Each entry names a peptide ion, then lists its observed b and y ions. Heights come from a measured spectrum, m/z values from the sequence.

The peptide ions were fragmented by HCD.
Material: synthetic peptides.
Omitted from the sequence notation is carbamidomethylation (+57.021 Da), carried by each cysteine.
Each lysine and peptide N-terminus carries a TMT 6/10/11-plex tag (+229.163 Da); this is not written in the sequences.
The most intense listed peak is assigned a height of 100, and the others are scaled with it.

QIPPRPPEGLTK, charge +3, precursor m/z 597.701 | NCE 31
358.229	44.0 b(1)
376.276	20.0 y(1)
411.263	45.0 b(5) 2+
437.266	5.0 y(6) 2+
471.313	64.0 b(2)
477.323	10.0 y(2)
485.792	55.0 y(7) 2+
563.843	2.0 y(8) 2+
568.366	2.0 b(3)
572.837	26.0 b(8) 2+
590.407	3.0 y(3)
612.369	5.0 y(9) 2+
647.429	25.0 y(4)
657.890	3.0 b(10) 2+
660.896	100.0 y(10) 2+
708.414	6.0 b(11) 2+
717.438	53.0 y(11) 2+
776.472	5.0 y(5)
821.519	7.0 b(5)
873.524	10.0 y(6)
970.577	38.0 y(7)

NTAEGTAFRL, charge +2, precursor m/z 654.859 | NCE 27
344.213	33.3 b(1)
445.261	16.7 b(2)
516.298	11.1 b(3)
589.312	100.0 b(9) 2+
645.341	77.8 b(4)
664.378	66.7 y(6)
702.362	5.6 b(5)
793.420	11.1 y(7)
803.410	16.7 b(6)
864.457	11.1 y(8)
874.447	27.8 b(7)
965.505	16.7 y(9)
1021.515	5.6 b(8)

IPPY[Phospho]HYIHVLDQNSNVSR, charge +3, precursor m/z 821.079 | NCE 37
175.119	15.0 y(1)
238.135	2.0 y(4) 2+
262.151	7.0 y(2)
343.254	100.0 b(1)
361.219	3.0 y(3)
440.307	4.0 b(2)
459.228	96.0 b(5) 2+
475.262	3.0 y(4)
540.759	52.0 b(6) 2+
562.294	8.0 y(5)
597.302	18.0 b(7) 2+
634.821	11.0 y(11) 2+
665.831	18.0 b(8) 2+
676.337	10.0 y(6)
691.363	3.0 y(12) 2+
715.365	3.0 b(9) 2+
771.907	2.0 b(10) 2+
780.389	10.0 b(4)
804.396	47.0 y(7)
829.421	4.0 b(11) 2+
917.448	10.0 b(5)
919.423	27.0 y(8)
1032.507	52.0 y(9)
1059.991	18.0 y(17) 2+
1080.512	7.0 b(6)
1131.575	35.0 y(10)
1193.596	9.0 b(7)
1268.634	29.0 y(11)
1381.718	9.0 y(12)
1544.782	4.0 y(13)